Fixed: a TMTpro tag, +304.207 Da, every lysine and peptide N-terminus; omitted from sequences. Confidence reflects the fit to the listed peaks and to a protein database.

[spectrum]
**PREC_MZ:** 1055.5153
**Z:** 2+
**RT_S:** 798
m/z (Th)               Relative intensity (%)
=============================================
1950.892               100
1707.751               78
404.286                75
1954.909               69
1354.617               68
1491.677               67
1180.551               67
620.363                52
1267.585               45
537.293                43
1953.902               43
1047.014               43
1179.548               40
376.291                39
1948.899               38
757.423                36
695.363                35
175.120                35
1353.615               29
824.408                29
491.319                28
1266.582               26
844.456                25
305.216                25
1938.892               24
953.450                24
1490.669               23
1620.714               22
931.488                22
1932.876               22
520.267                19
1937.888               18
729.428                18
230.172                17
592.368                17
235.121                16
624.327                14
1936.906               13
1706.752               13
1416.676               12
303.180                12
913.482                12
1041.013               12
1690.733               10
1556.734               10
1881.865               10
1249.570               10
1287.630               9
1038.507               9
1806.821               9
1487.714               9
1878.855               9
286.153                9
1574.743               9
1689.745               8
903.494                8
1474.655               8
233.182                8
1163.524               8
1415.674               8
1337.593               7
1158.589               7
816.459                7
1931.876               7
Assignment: VSEHSSPEEEASPHQR, firm
Modified residues: only the fixed ones; Error: +5.3 ppm; Matched intensity: 48%; Backbone bonds with an ion: 13 of 15; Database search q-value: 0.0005; Protein match: Protein phosphatase 1 regulatory subunit 1B (Ppp1r1b, Q60829); Residues: 41-56; Organism: Mus musculus; Observed mass: 2109.016 Da
Peaks accounted for:
y1: 175.120
internal-PH: 235.121
y2-NH3: 286.153
y2: 303.180
cleaved tag: 305.216
a1: 376.291
b1: 404.286
b2: 491.319
y4-NH3: 520.267
y4: 537.293
a3: 592.368
b3: 620.363
y5: 624.327
y6: 695.363
a4: 729.428
b4: 757.423
a5: 816.459
y7: 824.408
b5: 844.456
a6: 903.494
b6-H2O: 913.482
b6: 931.488
y8: 953.450
precursor-NH3++: 1047.014
y10: 1179.548
y11: 1266.582
y12: 1353.615
b10: 1415.674
b10 13C: 1416.676
y13: 1490.669
y15: 1706.752

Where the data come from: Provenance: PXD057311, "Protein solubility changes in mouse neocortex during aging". Sample organism: Mus musculus. Sample details: run type: fraction series; material: neocortex; fraction: basic pH fraction 20. Proteins were proteolysed with trypsin. MS/MS on Orbitrap Exploris 480, fragmentation by HCD.